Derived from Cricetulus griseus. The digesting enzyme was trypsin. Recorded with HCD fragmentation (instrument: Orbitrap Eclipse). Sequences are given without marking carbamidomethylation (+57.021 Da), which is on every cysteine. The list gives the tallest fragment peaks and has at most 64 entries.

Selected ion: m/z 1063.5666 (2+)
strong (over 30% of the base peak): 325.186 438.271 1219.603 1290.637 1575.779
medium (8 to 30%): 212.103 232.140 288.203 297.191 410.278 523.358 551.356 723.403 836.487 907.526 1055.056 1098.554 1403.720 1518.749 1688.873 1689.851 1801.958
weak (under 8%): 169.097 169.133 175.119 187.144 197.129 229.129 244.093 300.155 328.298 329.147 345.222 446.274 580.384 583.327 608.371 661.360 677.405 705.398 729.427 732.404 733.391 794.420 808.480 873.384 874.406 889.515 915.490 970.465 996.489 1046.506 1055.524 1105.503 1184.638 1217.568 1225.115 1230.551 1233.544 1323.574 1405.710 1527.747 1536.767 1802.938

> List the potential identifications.
PGGLLLGDLAPNFEANTTIGR 99%

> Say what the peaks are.
* 169.097 = int AP
* 175.119 = y1
* 212.103 = b3
* 232.140 = y2
* 297.191 = a4
* 300.155 = int DLA
* 325.186 = b4
* 345.222 = y3
* 410.278 = a5
* 438.271 = b5
* 446.274 = y4
* 523.358 = a6
* 551.356 = b6
* 580.384 = a7
* 608.371 = b7
* 661.360 = y6
* 705.398 = b8-H2O
* 723.403 = b8
* 732.404 = y7
* 836.487 = b9
* 889.515 = b10-H2O
* 907.526 = b10
* 1055.056 = prec-NH3++
* 1219.603 = y11
* 1290.637 = y12
* 1403.720 = y13
* 1518.749 = y14
* 1575.779 = y15
* 1688.873 = y16
* 1801.958 = y17